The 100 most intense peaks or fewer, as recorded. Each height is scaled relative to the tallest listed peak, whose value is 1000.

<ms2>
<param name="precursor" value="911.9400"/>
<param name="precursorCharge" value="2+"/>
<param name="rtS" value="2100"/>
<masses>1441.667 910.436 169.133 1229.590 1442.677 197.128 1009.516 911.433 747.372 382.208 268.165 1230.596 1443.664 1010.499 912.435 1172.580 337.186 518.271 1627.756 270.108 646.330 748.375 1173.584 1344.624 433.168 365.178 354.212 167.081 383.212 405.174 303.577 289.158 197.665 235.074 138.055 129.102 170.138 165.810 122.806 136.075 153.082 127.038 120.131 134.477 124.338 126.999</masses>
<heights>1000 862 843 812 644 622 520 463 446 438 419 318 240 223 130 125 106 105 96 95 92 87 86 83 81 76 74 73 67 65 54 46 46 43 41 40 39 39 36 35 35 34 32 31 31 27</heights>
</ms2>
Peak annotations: y(2) = 289.158 | y(4) = 518.271 | y(5) = 646.330 | y(6) = 747.372 | y(8) = 1009.516 | y(9) = 1172.580 | y(10) = 1229.590 | y(11) = 1344.624 | y(12) = 1441.667 | b(2) = 197.128 | b(3) = 268.165 | b(4) = 382.208 | b(4)-NH3 = 365.178 | a(2) = 169.133 | a(4) = 354.212 | int PDG = 270.108 | int PDGY = 433.168 | immonium Y = 136.075 | a(2) M+1 = 170.138 | b(4) M+1 = 383.212 | y(6) M+1 = 748.375 | y(9) M+1 = 1173.584 | y(10) M+1 = 1230.596 | y(12) M+1 = 1442.677
Proposed peptides:
  PVANPDGYVYTQTQNR: very high
Elemental formula: C79H119N23O27 | Precursor mass error: +0.5 ppm | Explained intensity: 72% | Protein match: Carboxypeptidase A4 (CPA4, Q9UI42) | Residues: 221-236 | Organism: Homo sapiens | Residues the ladder does not order: P1-V2, V9-Y10, T13-Q14, N15-R16

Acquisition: Sample source (organism): Homo sapiens. Fragmentation type: HCD.